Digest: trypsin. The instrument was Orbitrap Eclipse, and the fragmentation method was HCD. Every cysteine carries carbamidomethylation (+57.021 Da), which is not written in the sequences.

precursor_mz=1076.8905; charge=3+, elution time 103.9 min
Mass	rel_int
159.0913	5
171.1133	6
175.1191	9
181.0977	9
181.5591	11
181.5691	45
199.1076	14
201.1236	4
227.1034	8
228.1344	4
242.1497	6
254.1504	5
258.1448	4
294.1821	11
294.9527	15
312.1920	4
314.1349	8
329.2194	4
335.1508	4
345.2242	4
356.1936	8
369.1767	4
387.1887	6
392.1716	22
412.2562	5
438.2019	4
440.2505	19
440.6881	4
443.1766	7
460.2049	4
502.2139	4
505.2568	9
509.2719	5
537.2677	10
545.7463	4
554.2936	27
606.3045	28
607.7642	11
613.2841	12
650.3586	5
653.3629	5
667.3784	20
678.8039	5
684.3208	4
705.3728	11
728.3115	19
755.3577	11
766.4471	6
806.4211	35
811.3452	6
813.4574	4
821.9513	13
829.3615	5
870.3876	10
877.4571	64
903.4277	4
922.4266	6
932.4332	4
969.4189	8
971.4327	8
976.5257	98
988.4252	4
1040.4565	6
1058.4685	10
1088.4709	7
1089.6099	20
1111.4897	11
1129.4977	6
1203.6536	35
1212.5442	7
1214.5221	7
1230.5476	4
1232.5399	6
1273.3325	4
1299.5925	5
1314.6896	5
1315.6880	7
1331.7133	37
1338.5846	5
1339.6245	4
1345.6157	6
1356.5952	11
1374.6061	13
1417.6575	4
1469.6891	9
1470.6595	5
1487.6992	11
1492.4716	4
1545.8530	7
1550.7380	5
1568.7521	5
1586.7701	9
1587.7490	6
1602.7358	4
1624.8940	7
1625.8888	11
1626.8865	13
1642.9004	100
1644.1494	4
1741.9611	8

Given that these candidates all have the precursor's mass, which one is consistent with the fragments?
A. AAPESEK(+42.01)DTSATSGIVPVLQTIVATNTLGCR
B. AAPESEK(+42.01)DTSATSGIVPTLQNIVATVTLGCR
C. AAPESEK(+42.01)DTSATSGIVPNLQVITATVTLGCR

B: AAPESEK(+42.01)DTSATSGIVPTLQNIVATVTLGCR. Matched b and y ions stand at 19 for A, 26 for B and 22 for C.

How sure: secure
Peak labels:
1642.9004,y15
976.5257,y9
877.4571,y8
1331.7133,y12
806.4211,y7
1203.6536,y11
606.3045,y5
554.2936,PTLQN internal
392.1716,y3
667.3784,PTLQNI internal
1089.6099,y10
440.2505,PTLQ internal
728.3115,PESEK(+42.01)D internal
199.1076,PT internal
821.9513,y15²⁺
1374.6061,b14
1626.8865,y15-H2O M+2
613.2841,PESEK(+42.01) internal
705.3728,y6
1356.5952,b14-H2O
1487.6992,b15
1111.4897,b11-H2O
294.1821,PTL-H2O internal
1625.8888,y15-H2O M+1
755.3577,b7
1058.4685,b10
870.3876,b8
175.1191,y1
1586.7701,b16
181.0977,PT-H2O internal
1469.6891,b15-H2O
505.2568,y4
356.1936,LQN internal
971.4327,b9
227.1034,PE internal
1741.9611,y16
314.1349,PES internal
1545.8530,y14
1212.5442,b12-H2O
1315.6880,y12-NH3 M+1
443.1766,PESE internal
1624.8940,y15-H2O
1040.4565,b10-H2O
1129.4977,b11
171.1133,GI internal
242.1497,LQ internal
387.1887,SEK(+42.01) internal
1470.6595,b15-NH3
678.8039,b14-H2O²⁺
1314.6896,y12-NH3
1568.7521,b16-H2O
335.1508,y2
1230.5476,b12
201.1236,TV internal
228.1344,NI internal
258.1448,SGI internal
502.2139,SEK(+42.01)D internal
369.1767,b4
312.1920,PTL internal
438.2019,b5-H2O